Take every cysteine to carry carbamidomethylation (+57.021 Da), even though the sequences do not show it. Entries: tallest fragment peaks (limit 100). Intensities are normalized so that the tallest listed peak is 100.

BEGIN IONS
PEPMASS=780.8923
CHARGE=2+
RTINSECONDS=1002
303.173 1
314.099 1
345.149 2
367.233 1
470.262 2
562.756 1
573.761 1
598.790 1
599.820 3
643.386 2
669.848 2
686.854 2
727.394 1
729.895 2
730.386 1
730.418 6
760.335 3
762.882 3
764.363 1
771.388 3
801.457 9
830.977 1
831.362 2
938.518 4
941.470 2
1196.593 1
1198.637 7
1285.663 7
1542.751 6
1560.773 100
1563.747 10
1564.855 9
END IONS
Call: STSSPYHASNLLQR
Probability: 99%
Modifications: none | Precursor mass error: +0.5 ppm | Bond coverage: 8 of 13 | Protein: Inactive tyrosine-protein kinase PEAK1 (Peak1, Q69Z38) | Precursor neutral mass: 1559.770 Da
Marked peaks: 303.173 (y2); 599.820 (y10++); 643.386 (y5); 686.854 (y12++); 730.418 (y6); 760.335 (b7); 801.457 (y7); 831.362 (b8); 938.518 (y8); 1198.637 (y10); 1285.663 (y11); 1560.773 (precursor)

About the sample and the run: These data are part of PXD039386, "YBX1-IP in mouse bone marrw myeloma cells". Organism(s): Mus musculus. Sample details: material: bone marrow myeloma cells; treatment: immunoprecipitation with anti-YBX1 antibody; extract: YBX1 immunoprecipitate, in-gel trypsin digest. Proteolysis was carried out with trypsin. MS/MS on Q Exactive HF, fragmentation by CID.